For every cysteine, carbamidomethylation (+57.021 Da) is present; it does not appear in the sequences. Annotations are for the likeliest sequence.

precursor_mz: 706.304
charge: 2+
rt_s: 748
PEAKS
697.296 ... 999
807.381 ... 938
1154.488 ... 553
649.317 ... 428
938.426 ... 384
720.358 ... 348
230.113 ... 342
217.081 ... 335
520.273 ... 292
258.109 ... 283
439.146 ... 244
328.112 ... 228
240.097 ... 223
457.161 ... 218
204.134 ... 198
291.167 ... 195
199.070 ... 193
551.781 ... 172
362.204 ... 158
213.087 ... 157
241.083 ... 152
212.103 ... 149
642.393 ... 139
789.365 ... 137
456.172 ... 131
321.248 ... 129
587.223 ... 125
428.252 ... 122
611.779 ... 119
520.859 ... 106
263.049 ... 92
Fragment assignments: [(199.07, "internal-ES-H2O"), (204.13, "y2"), (217.08, "internal-ES"), (230.11, "a2"), (240.10, "b2-H2O"), (241.08, "b2-NH3"), (258.11, "b2"), (291.17, "y3"), (328.11, "b3-NH3"), (362.20, "y4"), (456.17, "b4-H2O"), (457.16, "b4-NH3"), (520.27, "y6"), (649.32, "y7"), (697.30, "p-H2O++"), (720.36, "y8"), (807.38, "y9"), (938.43, "y10")]
Likeliest peptide: QESEMSAEGTASGK, confident, 99%
Mods: none | Chemical formula: C54H90N16O26S | Theoretical neutral mass: 1410.5933 Da | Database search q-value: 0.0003 | Source protein: Guanine nucleotide-binding protein subunit beta-like protein (LOC104227796, A0A1U7WMC0) | Residues whose order the peaks leave open: Q1-E2, S3-E4, G9-T10, G13-K14

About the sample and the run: Biological source: Nicotiana benthamiana. Recorded for this sample: material: leaf; treatment: biotin labelling; time: 2 h; extract: streptavidin enrichment of biotinylated proteins. The protease here was trypsin. Spectra were acquired by HCD fragmentation; the instrument was Q Exactive.